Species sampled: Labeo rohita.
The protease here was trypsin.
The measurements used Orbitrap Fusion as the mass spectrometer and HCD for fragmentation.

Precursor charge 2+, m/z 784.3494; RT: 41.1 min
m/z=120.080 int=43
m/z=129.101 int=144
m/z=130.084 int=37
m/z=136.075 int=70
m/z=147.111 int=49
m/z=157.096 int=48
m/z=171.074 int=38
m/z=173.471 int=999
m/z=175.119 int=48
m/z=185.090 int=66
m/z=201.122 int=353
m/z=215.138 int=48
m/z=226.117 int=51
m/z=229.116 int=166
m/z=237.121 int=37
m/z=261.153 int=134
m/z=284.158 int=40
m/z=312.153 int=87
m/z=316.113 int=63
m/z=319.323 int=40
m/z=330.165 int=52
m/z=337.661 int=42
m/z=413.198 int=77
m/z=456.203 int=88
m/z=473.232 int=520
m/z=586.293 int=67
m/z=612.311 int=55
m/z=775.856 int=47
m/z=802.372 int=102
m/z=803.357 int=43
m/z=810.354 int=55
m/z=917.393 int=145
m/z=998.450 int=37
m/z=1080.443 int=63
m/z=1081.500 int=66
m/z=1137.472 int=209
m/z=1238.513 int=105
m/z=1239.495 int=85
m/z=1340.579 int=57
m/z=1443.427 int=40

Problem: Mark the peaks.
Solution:
y1 +K	147.111
y2 +N	261.153
y4 +PD	473.232
y7 +SNQ	802.372
y8 +D	917.393
y9 +Y	1080.443
y10 +G	1137.472
y11 +T	1238.513
b2 +DL	229.116
b3 +T	330.165
y1-H2O	129.101
y1-NH3	130.084
y4-NH3	456.203
b3-H2O	312.153
b4-H2O	413.198
a2	201.122
LT internal	215.138
QP internal	226.117
Imm-Y	136.075

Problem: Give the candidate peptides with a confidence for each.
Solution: DLTTGYDSNQPDNK
Conf.: 0.99
Alternatives: -

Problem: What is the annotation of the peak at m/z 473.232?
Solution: The peak at m/z 473.232 belongs to y4, i.e. the last 4 residues (PDNK), charge 1+.

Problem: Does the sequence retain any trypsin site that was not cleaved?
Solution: There are none.

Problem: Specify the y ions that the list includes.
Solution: y1, y2, y4, y7, y8, y9, y10 and y11.